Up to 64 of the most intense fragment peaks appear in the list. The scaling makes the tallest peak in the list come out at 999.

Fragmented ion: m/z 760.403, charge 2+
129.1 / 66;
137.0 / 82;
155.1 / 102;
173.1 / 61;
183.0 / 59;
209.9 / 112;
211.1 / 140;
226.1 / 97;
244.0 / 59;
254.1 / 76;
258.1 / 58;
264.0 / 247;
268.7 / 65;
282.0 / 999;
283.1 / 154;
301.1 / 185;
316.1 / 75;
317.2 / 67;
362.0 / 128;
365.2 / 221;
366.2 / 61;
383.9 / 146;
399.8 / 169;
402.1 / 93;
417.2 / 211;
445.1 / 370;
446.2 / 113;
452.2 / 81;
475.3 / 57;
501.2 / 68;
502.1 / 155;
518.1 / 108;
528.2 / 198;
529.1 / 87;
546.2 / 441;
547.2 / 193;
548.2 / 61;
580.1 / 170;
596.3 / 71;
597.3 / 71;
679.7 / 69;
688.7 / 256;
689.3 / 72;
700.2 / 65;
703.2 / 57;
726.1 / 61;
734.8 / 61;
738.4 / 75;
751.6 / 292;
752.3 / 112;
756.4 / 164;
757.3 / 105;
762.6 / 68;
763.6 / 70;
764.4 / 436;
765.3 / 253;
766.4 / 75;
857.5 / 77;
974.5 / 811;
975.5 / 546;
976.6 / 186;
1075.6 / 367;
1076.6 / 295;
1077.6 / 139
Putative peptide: SGHYTPIPAGSSPLK(+8)
Chance of being right: 99%
Monoisotopic mass: 1518.7922 Da
Backbone bonds with an ion: 8 of 14
Protein match: H/ACA ribonucleoprotein complex subunit CBF5 (CBF5, P33322)
Residues: 36-50
Order taken from the database: S1-H3, P6-I7, P8-A9, G10-S11, P13-L14
Explained peaks: y(1) = 155.1; y(3) = 365.2; y(4) = 452.2; y(6) = 596.3; y(8) = 764.4; y(10) = 974.5; y(11) = 1075.6; b(3) = 282.0; b(4) = 445.1; b(5) = 546.2; b(7) = 756.4; y(1)-H2O = 137.0; b(3)-H2O = 264.0; b(5)-H2O = 528.2; b(7)-H2O = 738.4; a(3) = 254.1; a(4) = 417.2; a(5) = 518.1; p-H2O²⁺ = 751.6; y(3) iso1 = 366.2; b(4) iso1 = 446.2; b(5)-H2O iso1 = 529.1; b(5) iso1 = 547.2; b(7) iso1 = 757.3; y(8) iso1 = 765.3; y(10) iso1 = 975.5; y(11) iso1 = 1076.6

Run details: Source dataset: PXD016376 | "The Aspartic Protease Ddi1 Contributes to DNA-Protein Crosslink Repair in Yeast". Source species: Saccharomyces cerevisiae. Sample details: material: chromatin fraction. The protease used was trypsin. Instrument = Orbitrap Fusion; fragmentation = HCD. Fragments were measured at unit resolution, so match them within 0.5 m/z.